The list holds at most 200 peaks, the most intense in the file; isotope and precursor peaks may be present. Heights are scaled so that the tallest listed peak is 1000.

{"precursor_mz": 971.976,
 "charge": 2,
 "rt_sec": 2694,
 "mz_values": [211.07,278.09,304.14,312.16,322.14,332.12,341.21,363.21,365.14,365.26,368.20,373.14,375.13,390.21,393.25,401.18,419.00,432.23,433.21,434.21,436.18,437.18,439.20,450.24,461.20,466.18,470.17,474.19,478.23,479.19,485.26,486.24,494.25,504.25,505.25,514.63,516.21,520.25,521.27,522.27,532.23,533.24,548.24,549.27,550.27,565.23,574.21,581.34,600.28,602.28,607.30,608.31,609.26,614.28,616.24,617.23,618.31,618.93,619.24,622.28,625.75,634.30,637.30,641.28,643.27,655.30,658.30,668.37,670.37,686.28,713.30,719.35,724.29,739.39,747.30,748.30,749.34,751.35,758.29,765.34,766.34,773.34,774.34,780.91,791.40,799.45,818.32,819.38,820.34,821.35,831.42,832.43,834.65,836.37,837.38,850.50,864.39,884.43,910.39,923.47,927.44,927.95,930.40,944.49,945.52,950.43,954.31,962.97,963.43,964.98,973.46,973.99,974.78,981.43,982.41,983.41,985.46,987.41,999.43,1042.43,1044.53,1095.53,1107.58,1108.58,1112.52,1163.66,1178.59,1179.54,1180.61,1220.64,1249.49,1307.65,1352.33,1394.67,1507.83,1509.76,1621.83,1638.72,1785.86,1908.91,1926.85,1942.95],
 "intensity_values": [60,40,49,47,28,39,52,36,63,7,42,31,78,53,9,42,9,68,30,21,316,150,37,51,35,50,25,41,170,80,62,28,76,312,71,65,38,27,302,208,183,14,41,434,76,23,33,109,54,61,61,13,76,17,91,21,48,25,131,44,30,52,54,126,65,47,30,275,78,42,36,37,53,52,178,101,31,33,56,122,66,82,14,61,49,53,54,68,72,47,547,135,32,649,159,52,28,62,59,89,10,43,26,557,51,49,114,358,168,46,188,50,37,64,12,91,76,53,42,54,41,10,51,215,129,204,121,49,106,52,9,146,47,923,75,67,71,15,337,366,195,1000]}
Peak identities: 322.14 -> b(3)+; 393.25 -> y(3)+; 436.18 -> b(4)+; 437.18 -> b(4)+ isotope; 478.23 -> int(SYNI); 532.23 -> b(5)-NH3+; 549.27 -> b(5)+; 550.27 -> b(5)+ isotope; 668.37 -> y(6)+; 765.34 -> b(7)+; 766.34 -> b(7)+ isotope; 831.42 -> y(7)+; 832.43 -> y(7)+ isotope; 836.37 -> b(8)+; 837.38 -> b(8)+ isotope; 884.43 -> y(15)-NH3++; 927.44 -> y(16)-H2O++; 927.95 -> y(16)-NH3++; 944.49 -> y(8)+; 962.97 -> precursor-H2O++; 981.43 -> b(9)-H2O+; 982.41 -> b(9)-NH3+; 999.43 -> b(9)+; 1107.58 -> y(9)+; 1112.52 -> b(10)+; 1178.59 -> y(10)+; 1307.65 -> y(11)+; 1394.67 -> y(12)+; 1621.83 -> y(14)+
Putative peptide: ASYNISEAYIYSSTFVK
Estimated probability: 99%
Could also be: n/a
Modified residues: none
Chemical formula: C90H131N19O29
Intensity explained: 40%
Observed mass: 1941.937 Da

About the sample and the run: The origin of the sample is Flavobacterium johnsoniae. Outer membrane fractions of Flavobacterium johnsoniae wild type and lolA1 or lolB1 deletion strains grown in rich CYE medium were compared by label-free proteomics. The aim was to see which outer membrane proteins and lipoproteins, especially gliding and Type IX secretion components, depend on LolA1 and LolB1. For digestion, trypsin was used. Spectra from timsTOF Pro.